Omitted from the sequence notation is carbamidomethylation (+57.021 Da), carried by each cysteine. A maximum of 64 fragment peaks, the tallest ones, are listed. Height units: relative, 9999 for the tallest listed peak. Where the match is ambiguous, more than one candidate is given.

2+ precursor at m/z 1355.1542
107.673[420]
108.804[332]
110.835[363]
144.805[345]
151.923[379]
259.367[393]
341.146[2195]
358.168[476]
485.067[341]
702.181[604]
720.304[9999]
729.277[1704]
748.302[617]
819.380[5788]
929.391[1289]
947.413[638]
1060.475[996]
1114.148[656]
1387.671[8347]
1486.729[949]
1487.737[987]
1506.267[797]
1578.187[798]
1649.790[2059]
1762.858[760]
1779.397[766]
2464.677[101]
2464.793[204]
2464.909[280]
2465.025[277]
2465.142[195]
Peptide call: ENPDQYSIIYVPNPFIVPSSNCR 0.90
Mods: only the fixed ones; Chemical formula: C121H181N31O38S; Calculated mass: 2708.2905 Da; Explained intensity: 81%; Bond coverage: 7 of 22; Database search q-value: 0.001; From protein: Trehalase (Trehl, A1ZAE9); Protein positions: 135-157; Species: Drosophila melanogaster; Residues the ladder does not order: E1-P3, D4-I8, P12-I16, P18-R23
Peaks accounted for:
- b3, 341.146
- y6, 720.304
- b6-H2O, 729.277
- y7, 819.380
- b8-H2O, 929.391
- b8, 947.413
- b9, 1060.475
- y12, 1387.671
- y13, 1486.729
- y13 13C, 1487.737
- y14, 1649.790
- y15, 1762.858

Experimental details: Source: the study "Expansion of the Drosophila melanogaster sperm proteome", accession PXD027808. Species sampled: Drosophila melanogaster. Conditions of this sample: strain: w1118; material: sperm from seminal vesicles; time: 7 days old; medium: cornmeal medium. Proteolysis was carried out with trypsin. Instrument = Q Exactive.